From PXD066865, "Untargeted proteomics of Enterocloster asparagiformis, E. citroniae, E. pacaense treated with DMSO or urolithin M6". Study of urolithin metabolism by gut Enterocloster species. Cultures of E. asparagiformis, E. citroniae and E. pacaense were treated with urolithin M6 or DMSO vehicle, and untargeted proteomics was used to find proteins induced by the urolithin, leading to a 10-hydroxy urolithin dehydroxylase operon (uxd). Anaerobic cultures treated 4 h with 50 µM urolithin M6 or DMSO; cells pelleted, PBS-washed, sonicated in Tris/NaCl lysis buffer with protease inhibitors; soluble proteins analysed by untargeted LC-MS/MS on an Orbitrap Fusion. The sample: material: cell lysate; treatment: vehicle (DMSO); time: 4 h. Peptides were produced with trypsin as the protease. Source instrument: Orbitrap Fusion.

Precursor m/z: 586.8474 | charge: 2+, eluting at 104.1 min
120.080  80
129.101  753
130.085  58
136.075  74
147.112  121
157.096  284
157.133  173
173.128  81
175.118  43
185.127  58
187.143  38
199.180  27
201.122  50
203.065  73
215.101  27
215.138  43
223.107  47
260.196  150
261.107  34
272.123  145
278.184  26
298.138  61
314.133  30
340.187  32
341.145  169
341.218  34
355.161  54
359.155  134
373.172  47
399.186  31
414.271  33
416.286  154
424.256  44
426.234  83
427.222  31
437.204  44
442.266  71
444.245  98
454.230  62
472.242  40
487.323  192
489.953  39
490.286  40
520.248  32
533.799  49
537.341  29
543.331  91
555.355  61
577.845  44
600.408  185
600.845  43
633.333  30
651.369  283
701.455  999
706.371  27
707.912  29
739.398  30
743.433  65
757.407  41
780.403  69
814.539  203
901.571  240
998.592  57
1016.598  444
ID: GVDSITLAGVIK (99%)
Mods: none
Formula: C52H93N13O17
Matched intensity: 74%
Bonds covered: 9 of 11
Fragment assignments: 129.101 = a2, 130.085 = y1-NH3, 147.112 = y1, 157.096 = b2, 157.133 = int LA-CO, 173.128 = int SI-CO, 185.127 = int LA, 187.143 = int IT-CO, 201.122 = int SI, 203.065 = int DS, 215.101 = int VD, 215.138 = int IT, 260.196 = y2, 272.123 = b3, 341.145 = b4-H2O, 341.218 = int LAGV, 359.155 = b4, 416.286 = y4, 444.245 = a5, 454.230 = b5-H2O, 472.242 = b5, 487.323 = y5, 577.845 = parent-H2O(2+), 600.408 = y6, 701.455 = y7, 739.398 = b8-H2O, 757.407 = b8, 814.539 = y8, 901.571 = y9, 998.592 = y10-H2O, 1016.598 = y10